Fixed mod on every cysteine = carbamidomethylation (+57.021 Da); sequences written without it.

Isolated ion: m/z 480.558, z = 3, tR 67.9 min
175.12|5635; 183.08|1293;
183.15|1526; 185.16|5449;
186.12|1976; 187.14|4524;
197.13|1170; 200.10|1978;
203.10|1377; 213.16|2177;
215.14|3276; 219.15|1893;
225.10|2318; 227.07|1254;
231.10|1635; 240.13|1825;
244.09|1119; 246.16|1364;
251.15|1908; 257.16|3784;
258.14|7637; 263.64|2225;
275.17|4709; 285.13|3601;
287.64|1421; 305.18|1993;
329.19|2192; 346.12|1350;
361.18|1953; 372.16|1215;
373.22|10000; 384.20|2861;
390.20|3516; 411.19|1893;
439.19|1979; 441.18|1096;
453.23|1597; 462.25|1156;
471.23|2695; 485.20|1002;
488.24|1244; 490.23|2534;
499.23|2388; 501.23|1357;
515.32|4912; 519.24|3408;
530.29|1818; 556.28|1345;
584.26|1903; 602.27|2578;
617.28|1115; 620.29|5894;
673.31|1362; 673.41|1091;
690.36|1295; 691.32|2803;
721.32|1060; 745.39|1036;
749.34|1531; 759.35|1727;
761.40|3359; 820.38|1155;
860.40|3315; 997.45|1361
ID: VFHSMFATEDQK [firm]
Modifications: none | Chemical formula: C64H94N16O20S | Intensity explained: 36% | Cleavages seen: 8 of 11 | Species: Ruegeria pomeroyi | Residues whose order the peaks leave open: V1-H3, Q11-K12
Marked peaks:
219.15 → a2
257.16 → y2-H2O
258.14 → y2-NH3
275.17 → y2
346.12 → int TED
372.16 → int FHS
384.20 → b3
390.20 → y3
411.19 → y7-NH3^2
453.23 → b4-H2O
471.23 → b4
501.23 → y4-H2O
519.24 → y4
584.26 → b5-H2O
602.27 → b5
620.29 → y5
673.31 → y6-H2O
691.32 → y6
749.34 → b6
820.38 → b7
Probably co-isolated: LTILHTNDFHAR (3+, m/z 479.93): y1 175.12, b2 215.14, y2 246.16, y4 530.29, y6 759.35, y7 860.40, y8 997.45

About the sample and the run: The study covers Alteromonas macleodii and Ruegeria pomeroyi DSS-3. Sample conditions: strain: DSS-3; material: cells; medium: acetate. Peptides were produced with trypsin as the protease. Source instrument: Orbitrap Fusion.